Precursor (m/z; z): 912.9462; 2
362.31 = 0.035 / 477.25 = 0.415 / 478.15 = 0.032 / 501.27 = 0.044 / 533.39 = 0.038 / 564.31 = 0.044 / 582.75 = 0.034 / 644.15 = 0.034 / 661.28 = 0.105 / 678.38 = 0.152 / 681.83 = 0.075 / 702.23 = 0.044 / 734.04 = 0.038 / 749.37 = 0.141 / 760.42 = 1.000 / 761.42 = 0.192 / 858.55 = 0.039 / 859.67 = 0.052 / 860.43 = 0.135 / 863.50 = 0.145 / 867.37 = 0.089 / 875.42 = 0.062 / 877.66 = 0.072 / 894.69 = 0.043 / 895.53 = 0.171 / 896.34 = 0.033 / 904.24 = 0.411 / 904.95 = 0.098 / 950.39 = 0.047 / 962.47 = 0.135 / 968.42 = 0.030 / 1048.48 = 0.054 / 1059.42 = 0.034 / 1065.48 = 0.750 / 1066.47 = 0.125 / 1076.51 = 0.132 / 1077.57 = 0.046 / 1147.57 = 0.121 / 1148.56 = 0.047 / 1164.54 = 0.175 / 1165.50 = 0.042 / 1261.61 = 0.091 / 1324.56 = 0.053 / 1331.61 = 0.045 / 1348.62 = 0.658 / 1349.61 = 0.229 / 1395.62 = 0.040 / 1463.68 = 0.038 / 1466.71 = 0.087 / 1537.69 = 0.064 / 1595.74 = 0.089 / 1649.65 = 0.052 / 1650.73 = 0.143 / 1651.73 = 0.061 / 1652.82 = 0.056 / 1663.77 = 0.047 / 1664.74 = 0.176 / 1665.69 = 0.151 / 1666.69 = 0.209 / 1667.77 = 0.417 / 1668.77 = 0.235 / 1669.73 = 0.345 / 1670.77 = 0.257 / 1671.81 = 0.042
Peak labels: 501.27 y5, 760.42 y7 +VC[Carbamidomethyl], 875.42 y8 +D, 962.47 y9 +S, 1076.51 y10 +N, 1147.57 y11 +A, 1261.61 y12 +N, 1348.62 y13 +S, 1463.68 y14 +D, 362.31 b1 +[TMTpro]-G, 477.25 b2 +D, 564.31 b3 +S, 678.38 b4 +N, 749.37 b5 +A, 863.50 b6 +N, 950.39 b7 +S, 1065.48 b8 +D, 1164.54 b9 +V, 1324.56 b10 +C[Carbamidomethyl], 1395.62 b11 +A, 1466.71 b12 +A, 1537.69 b13 +A, 1650.73 b14 +L, 858.55 y8-NH3, 1059.42 y10-NH3, 1331.61 y13-NH3, 1048.48 b8-NH3, 661.28 b4-NH3 or y6, 904.24 p-H2O++, 478.15 b2 isotope, 761.42 y7 isotope, 1066.47 b8 isotope, 1077.57 y10 isotope, 1148.56 y11 isotope, 1165.50 b9 isotope, 1349.61 y13 isotope, 1651.73 b14 isotope
Ranking:
1. [TMTpro]-GDSNANSDVC[Carbamidomethyl]AAALR, almost certain
PTMs: a TMTpro tag on the N-terminus and carbamidomethylation on C10
Chemical formula: C66[13C]7H122N22[15N]2O28S
Monoisotopic mass: 1823.8757 Da
Share of listed intensity explained: 66%
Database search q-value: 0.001
Measured neutral mass: 1823.878 Da

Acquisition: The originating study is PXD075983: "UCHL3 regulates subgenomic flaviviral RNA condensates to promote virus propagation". Sample origin: Homo sapiens. Sample conditions: strain: HEK293; material: streptavidin pulldown of cell lysate; extract: biotinylated proteins (BASU proximity labelling, streptavidin enrichment); mixed conditions: ZIKV sfRNA-BoxB or control RNA motif, Zika virus or mock infection. Enzymatic digestion was performed using trypsin. Acquisition details: instrument Q Exactive HF, fragmentation CID. Fragment masses are of low resolution, good to about 0.5 m/z.